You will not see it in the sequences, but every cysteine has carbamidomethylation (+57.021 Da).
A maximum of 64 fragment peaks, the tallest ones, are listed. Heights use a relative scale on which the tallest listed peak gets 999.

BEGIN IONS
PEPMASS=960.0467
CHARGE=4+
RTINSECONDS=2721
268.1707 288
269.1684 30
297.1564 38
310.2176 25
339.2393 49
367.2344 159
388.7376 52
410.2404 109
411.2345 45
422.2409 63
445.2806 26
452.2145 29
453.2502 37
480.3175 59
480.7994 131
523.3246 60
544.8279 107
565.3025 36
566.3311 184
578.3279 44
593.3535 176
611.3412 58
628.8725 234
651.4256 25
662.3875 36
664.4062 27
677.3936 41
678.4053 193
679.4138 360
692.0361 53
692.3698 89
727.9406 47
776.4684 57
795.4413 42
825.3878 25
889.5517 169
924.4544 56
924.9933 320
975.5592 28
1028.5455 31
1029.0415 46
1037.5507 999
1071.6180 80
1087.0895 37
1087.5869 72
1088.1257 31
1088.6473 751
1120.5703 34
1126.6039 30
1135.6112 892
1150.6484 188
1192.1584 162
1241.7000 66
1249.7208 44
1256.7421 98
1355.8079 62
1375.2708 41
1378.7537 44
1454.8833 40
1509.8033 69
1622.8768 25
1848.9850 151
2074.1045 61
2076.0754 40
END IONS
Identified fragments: int AQP (297.1564); int PAVV (367.2344); int PLAQ (410.2404); int PVPQ (422.2409); int PQPE (452.2145); b4 (453.2502); int PAVVL (480.3175); int PQPEI (565.3025); b5 (566.3311); int PLAQPA (578.3279); y5 (611.3412); b6-NH3 (662.3875); b6 (679.4138); y18^3+ (692.0361); y18^3+ 13C (692.3698); b7 (776.4684); b8 (889.5517); y16^2+ (924.9933); y18-H2O^2+ (1028.5455); y18-NH3^2+ (1029.0415); y18^2+ (1037.5507); b10-NH3 (1071.6180); y19^2+ (1087.0895); y19^2+ 13C (1087.5869); b10 (1088.6473); y20-H2O^2+ (1126.6039); y20^2+ (1135.6112); y10 (1150.6484); y21^2+ (1192.1584); y22^2+ (1241.7000); y11 (1249.7208); b12 (1256.7421); b13 (1355.8079); y25^2+ (1375.2708); y12 (1378.7537); b14 (1454.8833); y13 (1509.8033); y14 (1622.8768); y16 (1848.9850); y18 (2074.1045)
First choice: LPQNILPLAQPAVVLPVPQPEIMEVPKAKDTVYTK
Probability correct: 0.70
Competing matches: PLQNILPLAQPAVVLPVPQPEIMEVPKAKDTVYTK - 0.25

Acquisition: This sample is of Homo sapiens origin. Sample conditions: material: breast milk. Fragmented using HCD.